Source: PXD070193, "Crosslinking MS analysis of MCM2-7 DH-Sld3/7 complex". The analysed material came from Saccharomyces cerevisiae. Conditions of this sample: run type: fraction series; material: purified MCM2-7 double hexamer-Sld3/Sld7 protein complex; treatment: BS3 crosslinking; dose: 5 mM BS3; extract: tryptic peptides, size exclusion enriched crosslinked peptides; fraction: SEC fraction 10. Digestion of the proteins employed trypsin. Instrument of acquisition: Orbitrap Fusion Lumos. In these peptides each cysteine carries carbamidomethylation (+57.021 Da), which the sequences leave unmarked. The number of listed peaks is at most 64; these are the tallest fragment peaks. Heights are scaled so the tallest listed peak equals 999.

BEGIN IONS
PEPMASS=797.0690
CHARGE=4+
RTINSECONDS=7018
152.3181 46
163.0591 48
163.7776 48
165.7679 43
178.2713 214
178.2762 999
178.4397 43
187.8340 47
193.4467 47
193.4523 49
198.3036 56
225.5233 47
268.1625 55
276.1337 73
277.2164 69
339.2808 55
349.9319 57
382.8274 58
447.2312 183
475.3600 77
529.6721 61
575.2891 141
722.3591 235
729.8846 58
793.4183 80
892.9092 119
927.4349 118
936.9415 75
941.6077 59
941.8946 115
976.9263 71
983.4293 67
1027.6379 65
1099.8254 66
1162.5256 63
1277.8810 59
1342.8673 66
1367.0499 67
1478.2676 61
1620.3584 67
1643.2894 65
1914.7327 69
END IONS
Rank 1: AAIGSS(+79.97)PLNFPS(+79.97)S(+79.97)SQRQNS(+79.97)DVFQSQGR (long shot, 10%); alternatively AAIGSS(+79.97)PLNFPS(+79.97)SS(+79.97)QRQNS(+79.97)DVFQSQGR (long shot, 10%); alternatively AAIGSS(+79.97)PLNFPSS(+79.97)S(+79.97)QRQNS(+79.97)DVFQSQGR (long shot, 10%); alternatively AAIGSS(+79.97)PLNFPS(+79.97)S(+79.97)S(+79.97)QRQNSDVFQSQGR (long shot, 5%)
Same sequence; the site is what is uncertain.
Measured neutral mass: 3184.247 Da
Interpreted peaks, assuming the first: y4 at 447.2312; y5 at 575.2891; y6 at 722.3591; b9-H3PO4 at 793.4183